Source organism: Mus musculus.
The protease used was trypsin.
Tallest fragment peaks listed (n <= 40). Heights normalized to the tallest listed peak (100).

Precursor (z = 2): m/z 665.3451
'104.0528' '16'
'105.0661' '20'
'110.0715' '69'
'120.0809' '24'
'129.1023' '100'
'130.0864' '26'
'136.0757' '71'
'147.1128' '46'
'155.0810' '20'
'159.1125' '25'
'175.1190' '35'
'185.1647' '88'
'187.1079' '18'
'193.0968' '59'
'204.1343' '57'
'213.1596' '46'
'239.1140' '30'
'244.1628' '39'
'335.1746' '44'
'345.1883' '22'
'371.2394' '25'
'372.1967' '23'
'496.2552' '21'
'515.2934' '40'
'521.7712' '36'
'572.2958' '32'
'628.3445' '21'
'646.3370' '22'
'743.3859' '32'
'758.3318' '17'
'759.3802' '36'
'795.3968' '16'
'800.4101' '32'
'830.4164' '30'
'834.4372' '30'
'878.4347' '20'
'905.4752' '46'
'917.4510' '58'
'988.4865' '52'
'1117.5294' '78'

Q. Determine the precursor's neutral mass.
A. It comes to 1328.676 Da, via (m/z − 1.00728) × 2.

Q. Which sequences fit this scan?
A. LVEASAMQEPVR
Est. probability: 0.99
Other possibilities: none

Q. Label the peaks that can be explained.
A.
Imm-M: 104.0528
y1+: 175.1190
a2+: 185.1647
b2+: 213.1596
y3+: 371.2394
y5+: 628.3445
y6+: 759.3802
y8+: 917.4510
y9+: 988.4865
y10+: 1117.5294

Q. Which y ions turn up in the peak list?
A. y1, y3, y5, y6, y8, y9 and y10.

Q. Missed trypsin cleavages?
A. None were missed.

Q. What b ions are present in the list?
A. b2.

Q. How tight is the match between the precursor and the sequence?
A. The m/z should be 665.3452 in theory, so the error is -0.1 ppm.